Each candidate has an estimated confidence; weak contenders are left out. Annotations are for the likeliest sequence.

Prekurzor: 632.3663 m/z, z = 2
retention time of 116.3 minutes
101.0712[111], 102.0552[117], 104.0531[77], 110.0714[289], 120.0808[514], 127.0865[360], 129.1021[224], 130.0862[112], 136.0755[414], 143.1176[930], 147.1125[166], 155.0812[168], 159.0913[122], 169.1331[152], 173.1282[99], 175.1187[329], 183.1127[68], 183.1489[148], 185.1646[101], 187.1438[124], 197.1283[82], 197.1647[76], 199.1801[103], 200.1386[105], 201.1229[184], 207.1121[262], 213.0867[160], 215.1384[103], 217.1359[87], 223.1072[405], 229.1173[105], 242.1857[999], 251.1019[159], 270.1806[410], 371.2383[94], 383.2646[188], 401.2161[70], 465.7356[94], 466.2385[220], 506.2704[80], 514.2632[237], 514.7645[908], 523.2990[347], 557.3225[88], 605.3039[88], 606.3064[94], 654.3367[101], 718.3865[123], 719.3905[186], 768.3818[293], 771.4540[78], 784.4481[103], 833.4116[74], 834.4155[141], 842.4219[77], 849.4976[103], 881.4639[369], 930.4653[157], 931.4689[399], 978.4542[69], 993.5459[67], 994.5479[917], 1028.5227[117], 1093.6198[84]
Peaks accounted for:
175.1187  y1
523.2990  y5
654.3367  y6
768.3818  y7
881.4639  y8
994.5479  y9
1093.6198  y10
270.1806  b2
383.2646  b3
506.2704  y5-NH3
143.1176  a1
242.1857  a2
104.0531  immonium M
Peptide matches:
- [Carbamidomethyl]-LVLLNMPGPPR, probability 85%
Theoretical neutral mass: 1262.7169 Da; Mass error: +0.9 ppm; Bond coverage: 7 of 10; Neutral mass: 1262.718 Da

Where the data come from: Origin (species): Mus musculus. The sample: genotype: wild type. The peptides result from digestion with trypsin. Instrument: Q Exactive Plus, HCD.